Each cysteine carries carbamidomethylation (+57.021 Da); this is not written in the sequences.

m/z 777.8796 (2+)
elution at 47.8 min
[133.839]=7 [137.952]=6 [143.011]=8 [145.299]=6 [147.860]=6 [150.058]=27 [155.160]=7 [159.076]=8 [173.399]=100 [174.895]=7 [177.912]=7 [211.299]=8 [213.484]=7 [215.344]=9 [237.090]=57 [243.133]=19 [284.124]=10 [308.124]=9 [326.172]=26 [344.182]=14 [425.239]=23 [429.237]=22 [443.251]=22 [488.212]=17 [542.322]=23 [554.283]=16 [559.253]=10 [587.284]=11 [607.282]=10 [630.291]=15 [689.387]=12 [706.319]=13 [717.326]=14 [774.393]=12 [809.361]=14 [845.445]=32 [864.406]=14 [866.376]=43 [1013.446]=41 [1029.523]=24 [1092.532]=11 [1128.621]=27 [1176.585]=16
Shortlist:
1. IETVVFGPADFAASM: almost certain, 99%
Modified residues: none; Molecular formula: C71H107N15O22S; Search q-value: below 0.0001; Species: Ferrimicrobium acidiphilum; Specificity: one end was not made by the enzyme; Order taken from the database: I1-E2, P8-D10
Labelled peaks: y1 150.058, y2 237.090, y3 308.124, y8 809.361, y9 866.376, y10 1013.446, b2 243.133, b3 344.182, b4 443.251, b5 542.322, b6 689.387, b10 1029.523, b11 1176.585, b3-H2O 326.172, b4-H2O 425.239, AS internal 159.076, PAD internal 284.124, ETVV internal 429.237

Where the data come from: The material is from Ferrimicrobium acidiphilum DSM 19497. Sample conditions: run type: fraction series; strain: DSM 19497; material: cells; fraction: basic reverse phase fraction 11. Cleavage enzyme: trypsin. Acquisition details: instrument Orbitrap Fusion, fragmentation HCD.